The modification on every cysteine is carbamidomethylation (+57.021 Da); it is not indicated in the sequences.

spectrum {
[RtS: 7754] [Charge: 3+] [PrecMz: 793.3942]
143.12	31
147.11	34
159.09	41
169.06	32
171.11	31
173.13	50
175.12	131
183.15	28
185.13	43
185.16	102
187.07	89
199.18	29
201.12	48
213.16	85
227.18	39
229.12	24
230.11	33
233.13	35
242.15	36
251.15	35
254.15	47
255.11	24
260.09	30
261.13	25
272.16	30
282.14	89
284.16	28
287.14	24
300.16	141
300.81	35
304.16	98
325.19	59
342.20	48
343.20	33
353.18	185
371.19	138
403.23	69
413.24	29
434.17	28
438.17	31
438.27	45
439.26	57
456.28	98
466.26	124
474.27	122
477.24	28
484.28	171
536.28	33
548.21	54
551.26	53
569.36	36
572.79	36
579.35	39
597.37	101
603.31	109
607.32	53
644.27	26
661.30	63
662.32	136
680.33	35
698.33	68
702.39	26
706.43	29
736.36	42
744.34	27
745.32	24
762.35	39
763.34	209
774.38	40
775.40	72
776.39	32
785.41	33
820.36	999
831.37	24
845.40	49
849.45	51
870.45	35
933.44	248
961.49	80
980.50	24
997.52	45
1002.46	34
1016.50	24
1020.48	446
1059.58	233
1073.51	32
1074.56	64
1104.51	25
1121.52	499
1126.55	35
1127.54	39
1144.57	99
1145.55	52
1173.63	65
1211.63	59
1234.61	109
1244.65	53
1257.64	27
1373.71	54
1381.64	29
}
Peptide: EGLALINGTQM(ox)ITSLGCEAVER
Chance of being right: 99%
Other candidates: nothing close
Chemical formula: C98H168N28O36S2
Precursor error: -0.4 ppm
Explained intensity: 64%
Bonds covered: 16 of 21
Source protein: Histidine ammonia-lyase (Hal, P21213)
Residues: 301-322
Neutral mass: 2377.161 Da
Labelled peaks:
* 820.36 = y_7
* 1121.52 = y_10
* 1020.48 = y_9
* 933.44 = y_8
* 763.34 = y_6
* 353.18 = b_4-H2O
* 484.28 = b_5
* 300.16 = b_3
* 371.19 = b_4
* 175.12 = y_1
* 466.26 = b_5-H2O
* 474.27 = y_4
* 603.31 = y_5
* 1234.61 = y_11
* 1144.57 = b_11
* 304.16 = y_2
* 456.28 = a_5
* 187.07 = b_2
* 282.14 = b_3-H2O
* 403.23 = y_3
* 173.13 = internal-SL-CO
* 201.12 = internal-SL
* 185.13 = internal-LA
* 227.18 = internal-LI
* 1127.54 = b_11-NH3
* 579.35 = b_6-H2O
* 242.15 = internal-GLA
* 233.13 = internal-M(ox)I-CO
* 1126.55 = b_11-H2O
* 1002.46 = y_9-H2O
* 343.20 = a_4
* 230.11 = internal-TQ
* 169.06 = b_2-H2O
* 171.11 = internal-GL
* 143.12 = internal-GL-CO
* 272.16 = a_3
* 1381.64 = y_12
* 199.18 = internal-LI-CO
* 434.17 = internal-GTQM(ox)
* 1104.51 = y_10-NH3
* 261.13 = internal-M(ox)I
* 287.14 = y_2-NH3
* 980.50 = b_10-NH3
* 229.12 = internal-VE
Looks chimeric with: IVEANPLLEAFGNAK, 2+, precursor 793.43. Ions: y_1 147.11, b_2 213.16, b_3 342.20, b_4 413.24, y_5 536.28, y_6 607.32, y_7 736.36, y_8 849.45, y_10 1059.58, y_11 1173.63, y_13 1373.71

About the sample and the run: Species of origin: Rattus norvegicus. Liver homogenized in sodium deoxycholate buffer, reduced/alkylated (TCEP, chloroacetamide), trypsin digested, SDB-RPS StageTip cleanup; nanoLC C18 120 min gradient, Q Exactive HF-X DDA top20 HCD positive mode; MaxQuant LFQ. Conditions of this sample: strain: Sprague-Dawley; material: liver; treatment: disulfiram; dose: 100 mg/kg body weight; medium: standard diet; time: 12 weeks. The proteins underwent trypsin digestion. Precursor fragmentation: HCD.